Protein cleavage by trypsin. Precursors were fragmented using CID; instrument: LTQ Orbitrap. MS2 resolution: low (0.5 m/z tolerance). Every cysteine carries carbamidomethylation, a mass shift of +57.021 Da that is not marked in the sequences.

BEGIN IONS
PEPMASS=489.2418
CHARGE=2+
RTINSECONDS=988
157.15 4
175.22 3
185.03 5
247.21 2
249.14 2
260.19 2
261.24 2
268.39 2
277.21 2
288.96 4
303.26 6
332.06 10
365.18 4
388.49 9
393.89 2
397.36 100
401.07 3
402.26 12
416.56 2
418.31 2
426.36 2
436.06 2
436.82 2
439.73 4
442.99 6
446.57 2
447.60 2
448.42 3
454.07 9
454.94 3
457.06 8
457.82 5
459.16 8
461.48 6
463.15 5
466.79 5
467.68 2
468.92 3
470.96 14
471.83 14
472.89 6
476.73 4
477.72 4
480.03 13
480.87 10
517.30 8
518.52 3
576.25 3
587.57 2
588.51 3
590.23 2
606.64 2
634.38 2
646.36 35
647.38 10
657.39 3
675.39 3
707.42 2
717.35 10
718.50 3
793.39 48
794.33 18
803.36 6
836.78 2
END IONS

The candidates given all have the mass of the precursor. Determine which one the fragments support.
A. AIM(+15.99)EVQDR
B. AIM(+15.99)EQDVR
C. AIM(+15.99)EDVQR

Choice C (AIM(+15.99)EDVQR). Ion types: b and y; matched: 11 for A, 10 for B and 14 for C.

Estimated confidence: confident, 99%
What each peak is:
y6^2	397.36
y6	793.39
y5	646.36
y6 isotope	794.33
precursor-H2O^2	480.03
y3	402.26
y5 isotope	647.38
b3	332.06
y7^2	454.07
y6-H2O^2	388.49
y4	517.30
y2	303.26
b7	803.36
b6	675.39
b5	576.25
y1	175.22
b6-H2O	657.39